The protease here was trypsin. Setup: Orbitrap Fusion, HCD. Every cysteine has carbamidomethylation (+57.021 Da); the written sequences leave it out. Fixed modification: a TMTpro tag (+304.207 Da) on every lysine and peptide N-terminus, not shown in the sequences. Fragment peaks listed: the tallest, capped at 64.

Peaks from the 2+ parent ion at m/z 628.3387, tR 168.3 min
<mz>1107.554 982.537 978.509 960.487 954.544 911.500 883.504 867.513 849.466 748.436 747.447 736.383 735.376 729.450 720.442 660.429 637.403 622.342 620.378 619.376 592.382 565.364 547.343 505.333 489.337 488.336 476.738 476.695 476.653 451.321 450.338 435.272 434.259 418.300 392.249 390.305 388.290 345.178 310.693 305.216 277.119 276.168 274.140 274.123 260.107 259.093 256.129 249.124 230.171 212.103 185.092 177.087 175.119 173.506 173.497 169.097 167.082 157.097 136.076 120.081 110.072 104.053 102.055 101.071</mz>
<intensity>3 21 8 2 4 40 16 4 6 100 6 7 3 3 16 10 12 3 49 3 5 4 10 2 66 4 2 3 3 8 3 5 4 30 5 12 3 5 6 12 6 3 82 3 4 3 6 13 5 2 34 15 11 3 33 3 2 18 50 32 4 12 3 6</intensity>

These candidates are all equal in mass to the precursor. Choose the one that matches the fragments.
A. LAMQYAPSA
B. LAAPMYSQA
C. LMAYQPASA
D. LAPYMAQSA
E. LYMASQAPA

The peptide is LAMQYAPSA (A). A count of matched b and y ions gives 9 for A, 2 for B, 5 for C, 3 for D and 1 for E.

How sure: almost certain
Fragment assignments:
101.071,Imm-Q
104.053,Imm-M
136.076,Imm-Y
157.097,internal PS-CO
167.082,internal PS-H2O
169.097,internal AP
177.087,y2
185.092,internal PS
256.129,y3-H2O
260.107,internal MQ
274.140,y3
305.216,tag ion
345.178,y4
390.305,a1
418.300,b1
489.337,b2
592.382,a3
620.378,b3
720.442,a4
748.436,b4
883.504,a5
911.500,b5
954.544,a6
982.537,b6